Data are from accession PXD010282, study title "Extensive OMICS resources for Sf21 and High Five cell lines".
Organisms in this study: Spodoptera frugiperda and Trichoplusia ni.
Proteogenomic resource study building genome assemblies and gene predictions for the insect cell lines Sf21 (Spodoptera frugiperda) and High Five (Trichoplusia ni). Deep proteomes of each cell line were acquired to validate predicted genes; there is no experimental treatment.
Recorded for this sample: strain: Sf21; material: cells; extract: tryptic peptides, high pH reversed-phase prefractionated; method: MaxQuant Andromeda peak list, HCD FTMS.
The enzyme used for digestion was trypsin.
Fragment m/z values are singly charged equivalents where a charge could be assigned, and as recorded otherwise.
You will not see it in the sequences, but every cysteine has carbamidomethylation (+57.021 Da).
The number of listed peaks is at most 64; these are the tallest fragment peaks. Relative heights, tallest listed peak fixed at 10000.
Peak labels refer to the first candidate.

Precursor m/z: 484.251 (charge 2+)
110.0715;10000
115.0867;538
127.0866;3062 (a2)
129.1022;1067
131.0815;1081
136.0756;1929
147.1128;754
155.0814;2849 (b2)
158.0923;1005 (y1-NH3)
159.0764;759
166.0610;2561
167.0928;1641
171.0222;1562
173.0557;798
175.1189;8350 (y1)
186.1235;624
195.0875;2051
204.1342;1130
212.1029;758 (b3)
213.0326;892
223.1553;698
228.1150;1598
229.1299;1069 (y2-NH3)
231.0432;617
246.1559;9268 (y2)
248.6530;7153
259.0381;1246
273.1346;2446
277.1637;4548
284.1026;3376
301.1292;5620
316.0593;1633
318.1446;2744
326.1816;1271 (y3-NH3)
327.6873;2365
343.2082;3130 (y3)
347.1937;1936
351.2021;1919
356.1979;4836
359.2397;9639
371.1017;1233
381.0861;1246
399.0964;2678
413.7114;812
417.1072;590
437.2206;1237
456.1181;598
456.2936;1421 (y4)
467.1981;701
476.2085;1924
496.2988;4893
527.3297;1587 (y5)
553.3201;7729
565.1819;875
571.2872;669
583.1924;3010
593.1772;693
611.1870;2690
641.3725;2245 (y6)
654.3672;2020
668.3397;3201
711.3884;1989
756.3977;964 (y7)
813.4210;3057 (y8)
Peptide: GPGDNALPAR, probability 99%
Modifications: none
Calculated monoisotopic mass: 966.4883 Da
Share of listed intensity explained: 25%
Measured neutral mass: 966.487 Da
Stretches of unproven order: G1-P2